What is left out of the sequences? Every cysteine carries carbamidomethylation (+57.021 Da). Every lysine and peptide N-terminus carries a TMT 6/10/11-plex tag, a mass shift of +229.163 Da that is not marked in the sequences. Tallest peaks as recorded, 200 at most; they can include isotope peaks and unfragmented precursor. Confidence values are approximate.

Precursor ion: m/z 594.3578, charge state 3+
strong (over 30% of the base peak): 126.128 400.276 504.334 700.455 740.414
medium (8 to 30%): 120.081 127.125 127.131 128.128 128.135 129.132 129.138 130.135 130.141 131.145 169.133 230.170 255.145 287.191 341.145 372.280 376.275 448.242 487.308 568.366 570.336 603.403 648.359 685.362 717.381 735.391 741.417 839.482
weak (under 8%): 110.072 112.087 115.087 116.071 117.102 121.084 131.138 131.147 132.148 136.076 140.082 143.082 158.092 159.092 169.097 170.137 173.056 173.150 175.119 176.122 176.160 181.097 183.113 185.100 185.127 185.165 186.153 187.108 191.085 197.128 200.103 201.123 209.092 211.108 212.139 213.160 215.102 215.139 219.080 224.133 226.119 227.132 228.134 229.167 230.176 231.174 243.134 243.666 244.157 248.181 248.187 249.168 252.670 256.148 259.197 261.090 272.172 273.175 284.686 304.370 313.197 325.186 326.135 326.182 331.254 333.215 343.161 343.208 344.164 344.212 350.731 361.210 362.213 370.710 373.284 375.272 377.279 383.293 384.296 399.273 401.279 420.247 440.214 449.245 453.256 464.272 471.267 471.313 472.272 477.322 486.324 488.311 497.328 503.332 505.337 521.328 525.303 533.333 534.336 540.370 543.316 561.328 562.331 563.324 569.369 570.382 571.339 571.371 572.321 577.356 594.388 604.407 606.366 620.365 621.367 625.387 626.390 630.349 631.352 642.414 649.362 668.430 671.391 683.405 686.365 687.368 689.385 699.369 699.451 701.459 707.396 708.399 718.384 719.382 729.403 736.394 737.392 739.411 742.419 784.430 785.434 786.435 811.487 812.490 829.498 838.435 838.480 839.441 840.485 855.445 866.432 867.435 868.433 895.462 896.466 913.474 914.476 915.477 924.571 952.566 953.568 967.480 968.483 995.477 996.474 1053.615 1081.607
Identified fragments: 740.41: b6+; 126.13: reporter; 400.28: b2+; 504.33: y2+; 700.46: y4+; 131.15: reporter; 230.17: cleaved tag; 376.28: y1+; 741.42: b6+ isotope; 169.13: internal PV-CO; 839.48: b7+; 603.40: y3+; 372.28: a2+; 287.19: b1+; 127.13: reporter; 487.31: y2-NH3+; 130.14: reporter; 129.13: reporter; 127.13: reporter; 128.14: reporter; 129.14: reporter; 128.13: reporter; 130.14: reporter; 341.15: internal PAGD; 568.37: b4+; 701.46: y4+ isotope; 131.14: reporter; 811.49: y5-H2O+; 840.49: b7+ isotope; 187.11: internal DV-CO; 197.13: internal PV; 505.34: y2+ isotope; 625.39: b5+; 952.57: b8+; 401.28: b2+ isotope; 215.10: internal DV; 486.32: y2-H2O+; 243.13: internal LE; 350.73: y4++; 228.13: internal VQ; 169.10: internal PA; 377.28: y1+ isotope; 325.19: internal PVQ; 231.17: cleaved tag isotope; 604.41: y3+ isotope; 244.16: y2-NH3++; 343.16: internal AGDV; 540.37: a4+; 742.42: b6+ 2nd isotope; 829.50: y5+; 213.16: internal VL; 1081.61: b9+; 812.49: y5-H2O+ isotope; 226.12: internal PAG; 497.33: b3+; 259.20: a1+; 488.31: y2-NH3+ isotope; 440.21: internal PAGDV; 924.57: y6-H2O+; 953.57: b8+ isotope; 373.28: a2+ isotope; 170.14: internal PV-CO isotope; 215.14: internal LE-CO; 569.37: b4+ isotope; 521.33: y7++; 252.67: y2++; 626.39: b5+ isotope; 185.17: internal VL-CO; 173.06: internal GD; 132.15: reporter isotope; 131.15: reporter; 1053.62: a9+
Putative IDs: {"GLPAGDVLEPVQK": "firm, 99%"}
Modifications: only the fixed ones; Molecular formula: C75[13C]8H139N17[15N]2O23; Calculated monoisotopic mass: 1780.0500 Da; Precursor mass error: +0.9 ppm; Bond coverage: 12 of 12; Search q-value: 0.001; From protein: Polypeptide N-acetylgalactosaminyltransferase 1 (GALNT1, Q10472); Position in protein: 41-53; Precursor neutral mass: 1780.052 Da; Stretches of unproven order: none

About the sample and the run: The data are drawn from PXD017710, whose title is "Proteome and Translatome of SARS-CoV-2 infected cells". Sample source (organism): Homo sapiens. Recorded for this sample: run type: fraction series; material: cells; fraction: 4. The enzyme used for digestion was trypsin. Fragment spectra were generated by HCD and measured on Q Exactive HF.